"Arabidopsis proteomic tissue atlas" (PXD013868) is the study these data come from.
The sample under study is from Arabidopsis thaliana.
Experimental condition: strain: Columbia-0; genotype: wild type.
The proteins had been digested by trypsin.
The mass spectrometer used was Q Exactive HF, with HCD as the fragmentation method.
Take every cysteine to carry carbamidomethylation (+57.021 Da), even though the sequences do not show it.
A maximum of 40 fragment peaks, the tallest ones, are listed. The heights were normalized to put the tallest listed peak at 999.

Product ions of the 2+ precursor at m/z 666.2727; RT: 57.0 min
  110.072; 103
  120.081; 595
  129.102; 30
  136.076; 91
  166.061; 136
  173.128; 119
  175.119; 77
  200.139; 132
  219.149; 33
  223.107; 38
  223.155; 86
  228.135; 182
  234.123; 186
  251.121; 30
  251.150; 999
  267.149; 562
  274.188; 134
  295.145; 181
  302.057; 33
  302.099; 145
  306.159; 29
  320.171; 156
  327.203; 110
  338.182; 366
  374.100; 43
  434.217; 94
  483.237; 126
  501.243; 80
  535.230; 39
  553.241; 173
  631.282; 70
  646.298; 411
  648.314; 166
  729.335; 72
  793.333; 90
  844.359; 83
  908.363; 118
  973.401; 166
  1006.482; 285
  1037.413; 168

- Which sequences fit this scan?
  FFEDM(ox)PDQMR (near certain, 99%)

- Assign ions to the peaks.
  immonium F 120.081 | a2 267.149 | y5 646.298 | b2 295.145 | y8 1037.413 | y8-CH4SO 973.401 | y7 908.363 | y3 434.217 | y6 793.333 | y7-CH4SO 844.359 | y1 175.119 | y6-CH4SO 729.335 | y2 306.159

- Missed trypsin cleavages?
  Zero.

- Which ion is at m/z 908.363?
  You are looking at y7 at m/z 908.363, which corresponds to the last 7 residues (DMPDQMR), charge 1+.

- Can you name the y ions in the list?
  y1, y2, y3, y5, y6, y7 and y8.

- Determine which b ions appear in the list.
  b2.